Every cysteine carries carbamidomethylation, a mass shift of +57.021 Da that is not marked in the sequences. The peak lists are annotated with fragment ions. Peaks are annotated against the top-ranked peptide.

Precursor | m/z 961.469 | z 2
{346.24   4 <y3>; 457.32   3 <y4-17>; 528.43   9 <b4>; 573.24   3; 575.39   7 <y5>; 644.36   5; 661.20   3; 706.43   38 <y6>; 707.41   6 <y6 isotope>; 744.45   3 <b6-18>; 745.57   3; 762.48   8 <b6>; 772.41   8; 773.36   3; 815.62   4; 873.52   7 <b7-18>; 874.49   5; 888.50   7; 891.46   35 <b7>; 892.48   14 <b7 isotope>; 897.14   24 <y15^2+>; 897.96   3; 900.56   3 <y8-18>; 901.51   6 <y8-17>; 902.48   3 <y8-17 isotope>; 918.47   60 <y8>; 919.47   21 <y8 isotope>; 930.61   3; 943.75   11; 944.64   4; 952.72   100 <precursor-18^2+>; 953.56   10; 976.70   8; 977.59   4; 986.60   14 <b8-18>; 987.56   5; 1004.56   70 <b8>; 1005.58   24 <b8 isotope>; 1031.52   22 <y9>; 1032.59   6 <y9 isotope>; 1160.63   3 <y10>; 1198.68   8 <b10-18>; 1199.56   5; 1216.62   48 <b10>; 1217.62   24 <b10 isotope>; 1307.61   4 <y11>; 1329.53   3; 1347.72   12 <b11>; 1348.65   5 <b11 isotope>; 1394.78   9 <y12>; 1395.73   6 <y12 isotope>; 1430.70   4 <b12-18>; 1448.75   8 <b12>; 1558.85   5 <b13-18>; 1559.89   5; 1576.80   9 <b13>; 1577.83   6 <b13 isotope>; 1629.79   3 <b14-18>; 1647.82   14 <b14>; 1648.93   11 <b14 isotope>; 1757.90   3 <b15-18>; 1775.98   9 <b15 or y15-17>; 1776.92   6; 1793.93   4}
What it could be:
#1 ERIESFELPDMTQAQK (prob. 99%)
Mods: none
Calculated mass: 1920.9251 Da
Bond coverage: 11 of 15
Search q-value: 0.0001
Source protein: Trimethylamine methyltransferase (B2M23_02255, A0AAC9QRJ9)
Location: 455-470
Taxon: Eubacterium limosum

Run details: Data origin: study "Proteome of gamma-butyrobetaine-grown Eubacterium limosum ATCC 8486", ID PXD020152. The origin of the sample is Eubacterium limosum. Sample details: strain: ATCC 8486; genome: CP019962.1; material: cells; treatment: gamma-butyrobetaine as growth substrate; dose: 50 mM; medium: defined anaerobic low salt medium. The digestion used trypsin. Instrument: Orbitrap Fusion. Fragment tolerance: 0.5 m/z.